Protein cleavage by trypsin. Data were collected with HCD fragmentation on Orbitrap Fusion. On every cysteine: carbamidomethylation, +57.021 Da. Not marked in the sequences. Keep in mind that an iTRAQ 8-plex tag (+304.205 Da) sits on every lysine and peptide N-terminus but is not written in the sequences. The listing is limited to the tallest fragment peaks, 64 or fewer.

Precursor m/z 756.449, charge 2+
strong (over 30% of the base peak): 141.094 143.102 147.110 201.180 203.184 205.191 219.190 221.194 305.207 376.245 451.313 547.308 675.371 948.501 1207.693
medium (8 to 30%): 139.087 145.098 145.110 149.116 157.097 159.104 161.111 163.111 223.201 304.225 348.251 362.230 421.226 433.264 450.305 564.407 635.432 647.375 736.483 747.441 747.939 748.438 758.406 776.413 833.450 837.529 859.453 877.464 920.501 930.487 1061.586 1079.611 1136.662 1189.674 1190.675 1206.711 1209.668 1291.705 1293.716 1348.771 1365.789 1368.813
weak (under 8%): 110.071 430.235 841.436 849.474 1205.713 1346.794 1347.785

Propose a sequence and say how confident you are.
AGNQTTALK (0.99)

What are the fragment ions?
451.31 -> y1 | 376.25 -> b1 | 948.50 -> b7 | 547.31 -> b3 | 675.37 -> b4 | 1061.59 -> b8 | 433.26 -> b2 | 564.41 -> y2 | 877.46 -> b6 | 635.43 -> y3 | 776.41 -> b5 | 1136.66 -> y8 | 859.45 -> b6-18 | 736.48 -> y4 | 930.49 -> b7-18 | 748.44 -> precursor-17(2+) isotope | 837.53 -> y5 | 758.41 -> b5-18 | 747.94 -> precursor-17(2+) | 1079.61 -> y7 | 747.44 -> precursor-18(2+) | 348.25 -> a1 | 647.38 -> a4 | 920.50 -> a7

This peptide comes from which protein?
Nebulin isoform 3 (A0A481BBQ7), residues 5182 to 5190 (not unique: other genes encoding it, 83).

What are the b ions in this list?
b1, b2, b3, b4, b5, b6, b7 and b8.